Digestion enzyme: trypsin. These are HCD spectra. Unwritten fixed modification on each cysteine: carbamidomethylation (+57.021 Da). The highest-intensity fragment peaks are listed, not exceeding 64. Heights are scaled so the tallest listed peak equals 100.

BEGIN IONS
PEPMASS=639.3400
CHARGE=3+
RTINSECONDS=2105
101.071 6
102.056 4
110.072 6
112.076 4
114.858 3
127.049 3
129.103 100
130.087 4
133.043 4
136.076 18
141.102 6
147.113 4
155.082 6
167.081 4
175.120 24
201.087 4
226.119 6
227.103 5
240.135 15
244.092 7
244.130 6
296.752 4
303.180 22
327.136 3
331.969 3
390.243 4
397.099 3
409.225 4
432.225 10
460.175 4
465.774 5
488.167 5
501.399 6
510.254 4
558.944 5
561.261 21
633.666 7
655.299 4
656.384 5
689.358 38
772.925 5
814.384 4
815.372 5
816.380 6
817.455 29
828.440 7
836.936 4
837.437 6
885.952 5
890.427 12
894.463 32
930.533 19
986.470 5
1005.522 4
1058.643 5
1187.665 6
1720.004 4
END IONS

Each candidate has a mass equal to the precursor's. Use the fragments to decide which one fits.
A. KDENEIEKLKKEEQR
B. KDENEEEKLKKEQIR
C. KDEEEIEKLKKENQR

A fits best. Count of matched b and y ions: 15 for A, 4 for B and 5 for C.

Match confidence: 99%
Fragment matches: 175.12 -> y1, 303.18 -> y2, 432.23 -> y3, 561.26 -> y4, 689.36 -> y5, 817.46 -> y6, 409.23 -> y6^2, 930.53 -> y7, 465.77 -> y7^2, 1058.64 -> y8, 1187.67 -> y9, 836.94 -> y13^2, 894.46 -> y14^2, 244.13 -> b2, 986.47 -> b8, 828.44 -> y13-17^2, 885.95 -> y14-17^2, 226.12 -> b2-18, 227.10 -> b2-17, 633.67 -> precursor-17^3, 244.09 -> int. EN, 488.17 -> int. DENE, 101.07 -> imm(Q), 102.06 -> imm(E), 837.44 -> y13^2 isotope